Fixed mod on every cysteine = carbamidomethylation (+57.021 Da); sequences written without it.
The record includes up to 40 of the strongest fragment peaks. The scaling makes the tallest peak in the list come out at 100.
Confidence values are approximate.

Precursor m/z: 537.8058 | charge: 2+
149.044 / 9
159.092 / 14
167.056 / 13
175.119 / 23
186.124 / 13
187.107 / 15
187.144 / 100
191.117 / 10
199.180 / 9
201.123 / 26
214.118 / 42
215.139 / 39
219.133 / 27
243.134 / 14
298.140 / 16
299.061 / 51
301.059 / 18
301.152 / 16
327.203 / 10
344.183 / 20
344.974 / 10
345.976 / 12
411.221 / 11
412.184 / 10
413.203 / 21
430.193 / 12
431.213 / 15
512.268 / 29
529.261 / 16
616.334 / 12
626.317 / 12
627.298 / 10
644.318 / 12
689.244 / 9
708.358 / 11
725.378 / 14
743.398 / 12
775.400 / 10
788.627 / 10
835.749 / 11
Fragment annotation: 219.133 [y2 +IS], 215.139 [b2 +TI], 344.183 [b3 +E], 431.213 [b4 +S], 644.318 [b6 +VN], 743.398 [b7 +V], 201.123 [y2-H2O], 413.203 [b4-H2O], 512.268 [b5-H2O], 626.317 [b6-H2O], 627.298 [b6-NH3], 725.378 [b7-H2O], 187.144 [a2], 616.334 [a6], 186.124 [VN-CO internal], 187.107 [SV internal], 214.118 [VN internal], 243.134 [IE internal], 301.152 [SVN internal], 327.203 [NVI internal], 430.193 [ESVN internal]
Top candidate: TIESVNVIIS
Reliability: 99%
Modifications: none
Chemical formula: C47H83N11O17
Calculated mass: 1073.5968 Da
Mass error: +0.2 ppm
Share of listed intensity explained: 63%
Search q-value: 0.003
Protein: Elongation factor 2 (MMYC01_204380, A0A175W8E2)
Neutral mass: 1073.597 Da
Specificity: one end was not made by the enzyme

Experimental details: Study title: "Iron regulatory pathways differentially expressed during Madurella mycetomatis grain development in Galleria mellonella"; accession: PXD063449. Organism of origin: Madurella mycetomatis. Recorded for this sample: strain: MM55; material: mycelia; treatment: iron limitation; time: 7 days; medium: iron-deplete yeast nitrogen base with glucose and glutamine, pH 6.5; extract: SDS lysate, FASP tryptic digest. The enzyme used for digestion was trypsin. Fragmentation by HCD; spectra measured on Q Exactive.